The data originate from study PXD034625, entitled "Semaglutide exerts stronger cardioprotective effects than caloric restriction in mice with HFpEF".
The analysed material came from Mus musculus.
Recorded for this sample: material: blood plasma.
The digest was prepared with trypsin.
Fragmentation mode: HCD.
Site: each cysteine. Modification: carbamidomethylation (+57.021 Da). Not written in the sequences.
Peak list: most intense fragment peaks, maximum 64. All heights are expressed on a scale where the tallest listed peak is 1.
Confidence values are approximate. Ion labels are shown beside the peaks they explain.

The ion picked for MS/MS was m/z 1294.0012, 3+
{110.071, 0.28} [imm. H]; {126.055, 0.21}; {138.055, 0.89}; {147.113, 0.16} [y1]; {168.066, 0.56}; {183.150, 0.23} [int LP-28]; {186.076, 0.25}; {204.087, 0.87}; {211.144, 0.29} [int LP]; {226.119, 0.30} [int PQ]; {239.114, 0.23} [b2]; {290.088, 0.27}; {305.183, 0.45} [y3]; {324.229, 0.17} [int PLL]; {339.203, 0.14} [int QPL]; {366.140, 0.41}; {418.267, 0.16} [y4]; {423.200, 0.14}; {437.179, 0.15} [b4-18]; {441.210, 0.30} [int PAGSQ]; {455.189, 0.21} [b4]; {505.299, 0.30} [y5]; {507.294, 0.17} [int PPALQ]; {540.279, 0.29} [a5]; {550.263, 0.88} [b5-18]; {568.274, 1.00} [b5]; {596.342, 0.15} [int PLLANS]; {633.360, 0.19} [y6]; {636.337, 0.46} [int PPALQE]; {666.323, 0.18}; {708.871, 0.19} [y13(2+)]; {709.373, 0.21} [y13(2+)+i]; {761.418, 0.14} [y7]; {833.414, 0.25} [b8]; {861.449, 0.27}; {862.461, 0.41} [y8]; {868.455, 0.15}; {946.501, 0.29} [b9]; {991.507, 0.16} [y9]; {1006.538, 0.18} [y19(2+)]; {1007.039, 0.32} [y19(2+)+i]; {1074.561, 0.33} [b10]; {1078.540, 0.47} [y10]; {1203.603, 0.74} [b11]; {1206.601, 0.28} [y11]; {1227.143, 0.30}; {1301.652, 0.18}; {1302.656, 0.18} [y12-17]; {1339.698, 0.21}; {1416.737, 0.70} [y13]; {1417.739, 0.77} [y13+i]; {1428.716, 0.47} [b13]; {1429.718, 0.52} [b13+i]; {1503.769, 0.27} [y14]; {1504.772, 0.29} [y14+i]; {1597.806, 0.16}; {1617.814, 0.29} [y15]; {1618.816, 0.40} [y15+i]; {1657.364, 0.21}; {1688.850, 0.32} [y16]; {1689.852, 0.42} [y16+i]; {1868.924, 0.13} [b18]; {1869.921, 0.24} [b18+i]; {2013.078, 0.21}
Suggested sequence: HTESLPPALQEPQPAGSQPLLANSPLQSETQQSLGTK - 0.99
Mass error: +4.3 ppm | Species: Mus musculus